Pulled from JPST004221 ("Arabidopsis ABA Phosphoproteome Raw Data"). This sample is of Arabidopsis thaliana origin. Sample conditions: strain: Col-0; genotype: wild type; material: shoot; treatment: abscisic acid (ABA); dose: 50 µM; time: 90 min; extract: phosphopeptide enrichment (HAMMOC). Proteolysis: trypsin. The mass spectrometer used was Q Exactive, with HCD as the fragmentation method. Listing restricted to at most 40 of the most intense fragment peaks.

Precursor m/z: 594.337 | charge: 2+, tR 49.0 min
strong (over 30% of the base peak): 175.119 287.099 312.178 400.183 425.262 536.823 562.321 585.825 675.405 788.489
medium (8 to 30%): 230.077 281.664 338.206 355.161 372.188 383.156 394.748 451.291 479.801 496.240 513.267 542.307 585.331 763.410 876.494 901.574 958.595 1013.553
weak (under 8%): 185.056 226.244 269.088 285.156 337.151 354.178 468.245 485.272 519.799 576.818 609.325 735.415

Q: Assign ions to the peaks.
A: 175.119 (y1+), 230.077 (b2+), 269.088 (b3-H2O+), 285.156 (int NGL), 287.099 (b3+), 312.178 (y2+), 338.206 (y5++), 372.188 (a4+), 383.156 (b4-NH3+), 394.748 (y6++), 400.183 (b4+), 425.262 (y3+), 451.291 (y7++), 479.801 (y8++), 485.272 (a5+), 496.240 (b5-NH3+), 513.267 (b5+), 536.823 (y9++), 562.321 (y4+), 585.331 (precursor-H2O++), 585.825 (precursor-NH3++), 609.325 (b6-NH3+), 675.405 (y5+), 735.415 (a7+), 763.410 (b7+), 788.489 (y6+), 876.494 (b8+), 901.574 (y7+), 958.595 (y8+), 1013.553 (b9+)

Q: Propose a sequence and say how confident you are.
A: DNGLLLHIHR
Assignment confidence: almost certain, 99%
Other candidates: -

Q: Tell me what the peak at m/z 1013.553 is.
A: Ion b9+ is the peak at m/z 1013.553: the first 9 residues (DNGLLLHIH), charge 1+.

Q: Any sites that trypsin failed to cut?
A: No, none.

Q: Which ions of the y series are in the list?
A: y1, y2, y3, y4, y5, y6, y7, y8 and y9.

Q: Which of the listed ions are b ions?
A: b2, b3, b4, b5, b7, b8 and b9.